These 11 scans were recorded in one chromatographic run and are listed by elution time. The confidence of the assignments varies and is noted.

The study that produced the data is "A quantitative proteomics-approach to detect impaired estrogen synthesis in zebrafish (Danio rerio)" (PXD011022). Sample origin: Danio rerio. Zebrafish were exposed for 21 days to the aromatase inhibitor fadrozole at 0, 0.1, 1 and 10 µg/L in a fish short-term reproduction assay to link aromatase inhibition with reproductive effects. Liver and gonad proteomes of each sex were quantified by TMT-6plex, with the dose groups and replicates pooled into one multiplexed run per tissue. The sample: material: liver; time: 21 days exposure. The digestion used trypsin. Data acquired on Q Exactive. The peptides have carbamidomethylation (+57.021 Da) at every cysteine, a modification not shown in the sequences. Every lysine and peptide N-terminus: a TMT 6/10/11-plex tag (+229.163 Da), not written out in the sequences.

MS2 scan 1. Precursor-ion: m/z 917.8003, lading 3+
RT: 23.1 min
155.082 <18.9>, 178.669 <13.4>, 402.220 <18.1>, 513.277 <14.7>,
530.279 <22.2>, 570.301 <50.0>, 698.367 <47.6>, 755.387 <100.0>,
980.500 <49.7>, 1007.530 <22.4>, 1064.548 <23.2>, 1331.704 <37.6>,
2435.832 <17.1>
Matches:
1. GDAGPAGPAGPAGNTGPLGPSGPVGPP[Oxidation]GAR (prob. 0.35)
Labelled peaks:
155.082  int(GP)
402.220  b2
513.277  y5
530.279  b4
570.301  y6
698.367  b6
755.387  b7
980.500  b10
1007.530  y11
1064.548  y12
1331.704  y15

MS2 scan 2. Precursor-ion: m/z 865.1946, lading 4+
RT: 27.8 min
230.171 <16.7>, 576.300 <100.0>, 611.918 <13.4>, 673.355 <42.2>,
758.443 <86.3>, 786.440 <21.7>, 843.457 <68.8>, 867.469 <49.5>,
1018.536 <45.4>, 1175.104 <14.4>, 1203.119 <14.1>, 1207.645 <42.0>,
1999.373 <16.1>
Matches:
1. GMTGPIGP[Oxidation]PGPSGAP[Oxidation]GDKGEP[Oxidation]GAVGPP[Oxidation]GLTGPR (prob. 0.35)
Labelled peaks:
230.171  intact tag
576.300  b4
673.355  b5
758.443  a6
786.440  b6
843.457  b7
867.469  y9
1018.536  y19(2+)
1203.119  y24(2+)
1207.645  b11

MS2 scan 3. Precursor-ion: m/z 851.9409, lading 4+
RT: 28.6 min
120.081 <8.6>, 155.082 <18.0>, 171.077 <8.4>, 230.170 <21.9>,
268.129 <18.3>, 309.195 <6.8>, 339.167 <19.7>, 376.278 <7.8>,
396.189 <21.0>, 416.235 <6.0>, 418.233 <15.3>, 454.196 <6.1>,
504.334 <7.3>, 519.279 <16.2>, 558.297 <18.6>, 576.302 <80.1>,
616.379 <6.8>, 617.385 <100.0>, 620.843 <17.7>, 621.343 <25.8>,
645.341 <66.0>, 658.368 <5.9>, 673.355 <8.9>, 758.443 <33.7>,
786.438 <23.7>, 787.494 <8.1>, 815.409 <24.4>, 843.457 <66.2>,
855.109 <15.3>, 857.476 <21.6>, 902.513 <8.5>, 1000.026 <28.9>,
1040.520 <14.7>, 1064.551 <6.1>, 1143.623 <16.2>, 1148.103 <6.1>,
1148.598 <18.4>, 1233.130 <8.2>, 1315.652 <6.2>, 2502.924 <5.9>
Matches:
1. GMTGPIGPP[Oxidation]GPAGAP[Oxidation]GDKGESGAQGLVGPTGAR (prob. 0.40)
Labelled peaks:
230.170  intact tag
268.129  int(GPP[Oxidation])
339.167  int(P[Oxidation]GPA)
396.189  int(P[Oxidation]GPAG)
418.233  b2
519.279  b3
558.297  y6
576.302  b4
673.355  b5
758.443  a6
786.438  b6
843.457  b7
857.476  y16(2+)
1000.026  y19(2+)
1148.103  y23(2+)
1233.130  y25(2+)

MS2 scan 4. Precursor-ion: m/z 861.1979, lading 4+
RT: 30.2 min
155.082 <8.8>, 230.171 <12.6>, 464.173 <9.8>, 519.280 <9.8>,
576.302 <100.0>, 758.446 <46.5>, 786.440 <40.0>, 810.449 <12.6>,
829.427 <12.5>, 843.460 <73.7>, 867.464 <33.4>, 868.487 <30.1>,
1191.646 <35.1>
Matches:
1. GMTGPIGPP[Oxidation]GPSGAP[Oxidation]GDKGEPGAVGPP[Oxidation]GLTGPR (prob. 0.25)
Labelled peaks:
155.082  int(GP)
230.171  intact tag
519.280  b3
576.302  b4
758.446  a6
786.440  b6
810.449  y8
829.427  int(P[Oxidation]GDKGE)
843.460  b7
867.464  y9
1191.646  y13

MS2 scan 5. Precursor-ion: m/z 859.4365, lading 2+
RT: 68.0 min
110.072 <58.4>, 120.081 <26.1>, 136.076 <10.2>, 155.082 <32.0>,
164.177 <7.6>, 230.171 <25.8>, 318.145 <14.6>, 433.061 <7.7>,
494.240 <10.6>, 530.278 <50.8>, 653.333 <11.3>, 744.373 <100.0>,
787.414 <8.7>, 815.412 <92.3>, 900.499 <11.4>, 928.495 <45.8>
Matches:
1. ANDVDAIHPGYGFL (prob. 0.90)
Labelled peaks:
110.072  immonium H
120.081  immonium F
136.076  immonium Y
155.082  int(PG)
230.171  intact tag
318.145  int(PGY)
530.278  b3
653.333  y6
744.373  b5
787.414  a6
815.412  b6
900.499  a7
928.495  b7

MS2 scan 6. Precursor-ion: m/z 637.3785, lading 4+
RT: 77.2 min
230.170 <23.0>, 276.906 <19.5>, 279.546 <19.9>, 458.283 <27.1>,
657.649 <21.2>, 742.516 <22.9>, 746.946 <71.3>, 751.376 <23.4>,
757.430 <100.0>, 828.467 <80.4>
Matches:
1. LDALDAILPPSRPTDKPLR (prob. 0.90)
Labelled peaks:
230.170  intact tag
458.283  b2
742.516  y4
746.946  y11(2+)
757.430  b5
828.467  b6

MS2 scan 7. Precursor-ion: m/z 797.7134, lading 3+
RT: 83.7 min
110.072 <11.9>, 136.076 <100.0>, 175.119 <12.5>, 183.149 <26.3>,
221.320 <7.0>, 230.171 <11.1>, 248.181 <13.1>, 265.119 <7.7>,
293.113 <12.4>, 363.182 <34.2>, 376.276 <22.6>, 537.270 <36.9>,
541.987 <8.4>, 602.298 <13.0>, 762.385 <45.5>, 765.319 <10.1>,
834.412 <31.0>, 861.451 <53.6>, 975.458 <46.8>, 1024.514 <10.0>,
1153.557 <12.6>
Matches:
1. FCPAGVYEYVPLETGDGMR selected as M+1 (prob. 0.99)
Labelled peaks:
136.076  immonium Y
175.119  y1
230.171  intact tag
265.119  int(YE-CO)
293.113  int(YE)
363.182  y3
537.270  b2
762.385  b5
765.319  y7
861.451  b6
975.458  y9
1024.514  b7
1153.557  b8

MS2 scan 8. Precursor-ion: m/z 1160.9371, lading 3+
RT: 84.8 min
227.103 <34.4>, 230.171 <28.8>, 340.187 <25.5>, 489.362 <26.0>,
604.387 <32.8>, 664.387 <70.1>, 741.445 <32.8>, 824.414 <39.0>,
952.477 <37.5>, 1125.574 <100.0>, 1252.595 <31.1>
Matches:
1. YASICQQN[Deamidated]GLVPIVEPEILPDGDHDLK selected as M+1 (prob. 0.85)
2. YASICQQ[Deamidated]NGLVPIVEPEILPDGDHDLK selected as M+1 (prob. 0.05)
Labelled peaks for the leading candidate:
227.103  int(EP)
230.171  intact tag
340.187  int(PEI)
489.362  y2
604.387  y3
664.387  b4
741.445  y4
824.414  b5
952.477  b6
1125.574  y8
1252.595  b9

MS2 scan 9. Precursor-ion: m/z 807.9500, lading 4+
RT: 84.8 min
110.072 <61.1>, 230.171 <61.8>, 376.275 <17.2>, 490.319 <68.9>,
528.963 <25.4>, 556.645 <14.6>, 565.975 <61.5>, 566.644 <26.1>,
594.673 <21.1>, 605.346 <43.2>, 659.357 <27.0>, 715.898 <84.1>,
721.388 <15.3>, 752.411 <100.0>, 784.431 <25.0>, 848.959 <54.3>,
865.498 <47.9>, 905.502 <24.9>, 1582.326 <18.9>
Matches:
1. SNIDKLEGDHQLIQEALIFDNK selected as M+1 (prob. 0.75)
2. SNIDKLEGDHQ[Deamidated]LIQEALIFDNK (prob. 0.15)
The extra dalton could be deamidation or an isotope peak.
Labelled peaks for the leading candidate:
110.072  immonium H
230.171  intact tag
376.275  y1
490.319  y2
565.975  b11(3+)
605.346  y3
659.357  b4
715.898  b9(2+)
752.411  y4
784.431  b10(2+)
865.498  y5

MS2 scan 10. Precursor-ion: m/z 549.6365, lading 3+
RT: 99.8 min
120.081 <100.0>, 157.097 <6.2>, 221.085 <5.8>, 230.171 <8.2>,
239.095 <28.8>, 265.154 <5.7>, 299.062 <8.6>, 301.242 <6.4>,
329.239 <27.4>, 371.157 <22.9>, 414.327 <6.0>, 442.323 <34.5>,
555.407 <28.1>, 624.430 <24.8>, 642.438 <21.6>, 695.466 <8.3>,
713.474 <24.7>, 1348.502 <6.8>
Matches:
1. VIISAPSADAPMFV (prob. 0.90)
Labelled peaks:
120.081  immonium F
230.171  intact tag
265.154  y2
301.242  a1
329.239  b1
371.157  int(PSAD)
414.327  a2
442.323  b2
555.407  b3
624.430  b4-H2O
642.438  b4
695.466  b5-H2O
713.474  b5

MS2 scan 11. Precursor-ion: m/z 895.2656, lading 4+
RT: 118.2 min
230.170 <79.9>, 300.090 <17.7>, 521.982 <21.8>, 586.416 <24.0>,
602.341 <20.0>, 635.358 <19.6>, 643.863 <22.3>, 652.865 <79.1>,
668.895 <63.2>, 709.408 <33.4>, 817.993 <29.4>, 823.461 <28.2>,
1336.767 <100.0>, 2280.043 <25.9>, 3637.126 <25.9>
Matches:
1. KEGNASGTTLLDALDAILPPSRPTDKPL (prob. 0.60)
Labelled peaks:
230.170  intact tag
586.416  y3
602.341  b8(2+)
643.863  b9-H2O(2+)
652.865  b9(2+)
668.895  y10(2+)
709.408  b10(2+)
823.461  b12(2+)